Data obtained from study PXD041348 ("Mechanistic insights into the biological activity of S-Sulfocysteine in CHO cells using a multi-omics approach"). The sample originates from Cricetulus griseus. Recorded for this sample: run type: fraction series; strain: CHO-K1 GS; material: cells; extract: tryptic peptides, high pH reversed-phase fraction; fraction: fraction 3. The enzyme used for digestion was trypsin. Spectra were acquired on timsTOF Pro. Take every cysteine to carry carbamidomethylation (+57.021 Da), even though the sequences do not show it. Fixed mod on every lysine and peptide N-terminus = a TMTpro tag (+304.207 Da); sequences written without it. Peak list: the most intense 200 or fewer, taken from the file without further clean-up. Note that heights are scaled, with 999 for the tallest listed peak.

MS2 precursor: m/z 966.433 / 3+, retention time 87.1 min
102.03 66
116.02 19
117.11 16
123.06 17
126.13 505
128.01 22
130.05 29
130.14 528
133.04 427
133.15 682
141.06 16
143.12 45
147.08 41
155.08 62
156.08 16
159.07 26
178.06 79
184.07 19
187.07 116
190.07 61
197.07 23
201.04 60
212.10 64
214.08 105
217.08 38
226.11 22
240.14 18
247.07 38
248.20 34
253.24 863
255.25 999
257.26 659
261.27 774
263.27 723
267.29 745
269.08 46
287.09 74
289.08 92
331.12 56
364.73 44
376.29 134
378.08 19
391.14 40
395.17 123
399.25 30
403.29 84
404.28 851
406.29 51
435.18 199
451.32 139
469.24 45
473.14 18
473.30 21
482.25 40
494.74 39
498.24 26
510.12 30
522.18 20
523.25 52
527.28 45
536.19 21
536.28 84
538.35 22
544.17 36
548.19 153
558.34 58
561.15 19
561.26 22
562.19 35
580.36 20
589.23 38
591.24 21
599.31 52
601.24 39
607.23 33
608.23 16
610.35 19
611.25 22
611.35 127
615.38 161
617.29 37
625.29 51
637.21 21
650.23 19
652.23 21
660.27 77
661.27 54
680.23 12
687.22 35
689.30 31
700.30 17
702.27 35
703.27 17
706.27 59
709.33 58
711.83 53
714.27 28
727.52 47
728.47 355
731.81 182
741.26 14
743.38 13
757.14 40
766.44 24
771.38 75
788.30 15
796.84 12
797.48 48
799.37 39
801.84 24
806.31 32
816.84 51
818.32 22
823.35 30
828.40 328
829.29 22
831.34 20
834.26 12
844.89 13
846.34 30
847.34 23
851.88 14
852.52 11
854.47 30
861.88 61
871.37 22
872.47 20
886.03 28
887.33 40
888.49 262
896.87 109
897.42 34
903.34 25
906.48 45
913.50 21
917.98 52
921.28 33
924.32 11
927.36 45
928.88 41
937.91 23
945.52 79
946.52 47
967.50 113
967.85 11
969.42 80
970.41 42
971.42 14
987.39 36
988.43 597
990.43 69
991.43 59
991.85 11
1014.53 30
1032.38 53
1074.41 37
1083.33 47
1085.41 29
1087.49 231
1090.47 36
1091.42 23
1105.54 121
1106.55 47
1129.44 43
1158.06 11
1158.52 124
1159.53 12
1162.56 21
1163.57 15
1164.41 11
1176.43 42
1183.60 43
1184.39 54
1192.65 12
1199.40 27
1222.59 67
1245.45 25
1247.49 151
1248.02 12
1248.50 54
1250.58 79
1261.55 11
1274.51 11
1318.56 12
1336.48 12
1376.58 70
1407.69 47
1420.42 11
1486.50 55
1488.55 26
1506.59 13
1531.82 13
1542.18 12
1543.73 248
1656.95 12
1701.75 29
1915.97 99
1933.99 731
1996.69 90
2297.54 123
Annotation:
  451.32 y1 +K
  611.35 y2 +C
  771.38 y3 +C
  828.40 y4 +G
  988.43 y5 +C
  1087.49 y6 +V
  1158.52 y7 +A
  1318.56 y8 +C
  731.81 y10++ +SG
  896.87 y14++
  1085.41 y17++ +CGC
  1247.49 y21++
  404.28 b1 +V
  615.38 b4 +PGG
  728.47 b5 +I
  888.49 b6 +C
  945.52 b7 +G
  1105.54 b8 +C
  1162.56 b9 +G
  376.29 a1
  331.12 internal GSGE
  133.04 imm. C(cam)
  126.13 tag reporter
  130.14 tag reporter
  133.15 tag reporter
  946.52 b7 M+1
  1106.55 b8 M+1
  1159.53 y7 M+1
  1163.57 b9 M+1
ID: VPGGICGCGSGESGCAVCGCCK
Confidence: 0.99
Formula: C101[13C]14H191N31[15N]4O39S6; Explained intensity: 35%